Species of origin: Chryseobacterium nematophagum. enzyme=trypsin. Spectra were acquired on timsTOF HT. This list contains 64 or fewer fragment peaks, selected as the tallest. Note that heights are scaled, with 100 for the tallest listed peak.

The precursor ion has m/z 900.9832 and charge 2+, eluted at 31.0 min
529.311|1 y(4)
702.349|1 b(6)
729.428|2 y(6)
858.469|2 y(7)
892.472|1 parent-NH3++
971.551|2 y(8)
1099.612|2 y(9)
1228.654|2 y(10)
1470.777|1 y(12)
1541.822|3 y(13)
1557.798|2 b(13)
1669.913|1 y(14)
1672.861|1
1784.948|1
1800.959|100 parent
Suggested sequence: MKAELEQLETVERPK (0.99)
Modified residues: none
Elemental formula: C77H133N21O26S
Calculated monoisotopic mass: 1799.9451 Da
Matched intensity: 98%
Backbone bonds with an ion: 10 of 14
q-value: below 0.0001
Taxon: Chryseobacterium nematophagum
Stretches of unproven order: E4-L5, T10-V11, E12-R13, P14-K15